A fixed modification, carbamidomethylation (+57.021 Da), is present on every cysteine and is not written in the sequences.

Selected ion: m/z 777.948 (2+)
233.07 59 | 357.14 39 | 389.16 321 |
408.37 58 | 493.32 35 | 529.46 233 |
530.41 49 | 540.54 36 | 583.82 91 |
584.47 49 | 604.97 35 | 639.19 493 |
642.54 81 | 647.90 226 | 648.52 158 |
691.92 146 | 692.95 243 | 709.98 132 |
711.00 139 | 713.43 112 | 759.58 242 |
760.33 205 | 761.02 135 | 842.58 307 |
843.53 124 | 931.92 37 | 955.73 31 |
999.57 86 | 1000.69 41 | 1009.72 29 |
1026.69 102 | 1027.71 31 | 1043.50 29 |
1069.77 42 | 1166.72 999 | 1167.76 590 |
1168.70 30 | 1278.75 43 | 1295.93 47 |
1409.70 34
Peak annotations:
233.07 → a2
389.16 → b3
529.46 → y5
530.41 → y5 M+1
583.82 → y11²⁺
639.19 → y12-H2O²⁺
642.54 → y6
647.90 → y12²⁺
713.43 → b6
842.58 → y8
843.53 → y8 M+1
955.73 → y9
1009.72 → b9-NH3
1026.69 → b9
1027.71 → b9 M+1
1069.77 → y10
1166.72 → y11
1167.76 → y11 M+1
1278.75 → b12-NH3
1295.93 → b12
Ranked matches:
#1 FIQPNIGE(+14.02)LPTALK (confidence 90%)
Modified residues: methylation on E8
Monoisotopic mass: 1553.8817 Da
Explained intensity: 68%
From protein: Cytoskeleton-associated protein 5 (CKAP5, Q14008)
Precursor neutral mass: 1553.881 Da
Order not fixed by the main ion series: F1-I2, G7-E8, P10-A12, L13-K14

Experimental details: The sample analysed here came from Homo sapiens. The sample: strain: MCF-7; material: cells; extract: immunoprecipitate, in-gel trypsin digest. Peptides were produced with trypsin as the protease. Fragment masses are of low resolution, good to about 0.5 m/z.